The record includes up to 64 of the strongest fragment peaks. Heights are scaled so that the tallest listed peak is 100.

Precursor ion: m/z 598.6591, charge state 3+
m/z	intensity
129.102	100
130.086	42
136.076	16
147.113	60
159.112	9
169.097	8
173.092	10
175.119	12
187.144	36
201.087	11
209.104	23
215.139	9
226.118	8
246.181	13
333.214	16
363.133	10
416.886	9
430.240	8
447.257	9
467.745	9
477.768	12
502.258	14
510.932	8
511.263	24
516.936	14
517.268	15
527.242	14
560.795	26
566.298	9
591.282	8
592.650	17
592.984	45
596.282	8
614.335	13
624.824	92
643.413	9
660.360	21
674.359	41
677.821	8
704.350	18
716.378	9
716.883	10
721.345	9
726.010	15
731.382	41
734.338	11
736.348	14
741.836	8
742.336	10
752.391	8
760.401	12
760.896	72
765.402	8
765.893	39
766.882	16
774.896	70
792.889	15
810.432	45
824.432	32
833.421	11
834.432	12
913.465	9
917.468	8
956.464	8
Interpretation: RGSYRGGSISVQVNSVK
Certainty: 99%
Could also be: none close
Formula: C75H128N26O25
Calculated monoisotopic mass: 1792.9544 Da
Mass error: +0.6 ppm
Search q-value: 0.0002
Measured neutral mass: 1792.955 Da
Stretches of unproven order: R1-I9
Interpreted peaks:
m/z 129.102: y1-H2O
m/z 130.086: y1-NH3
m/z 136.076: immonium Y
m/z 147.113: y1
m/z 246.181: y2
m/z 333.214: y3
m/z 447.257: y4
m/z 467.745: b9^2
m/z 502.258: b10-H2O^2
m/z 511.263: b10^2
m/z 560.795: b11^2
m/z 592.650: p-H2O^3
m/z 592.984: p-NH3^3
m/z 624.824: b12^2
m/z 674.359: b13^2
m/z 731.382: b14^2
m/z 765.893: b15-H2O^2
m/z 774.896: b15^2
m/z 810.432: y16-H2O^2
m/z 824.432: b16^2
m/z 917.468: b9-NH3

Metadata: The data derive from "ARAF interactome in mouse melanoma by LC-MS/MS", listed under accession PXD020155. The sample was prepared from Mus musculus. Recorded for this sample: strain: NRAS-mutated mouse melanoma cells; material: cultured melanoma cells; medium: HAM F-12 with 10% fetal bovine serum; extract: anti-ARAF immunoprecipitation, on-bead tryptic digest. enzyme=trypsin. The spectra come from Q Exactive HF-X, and fragmentation was by HCD.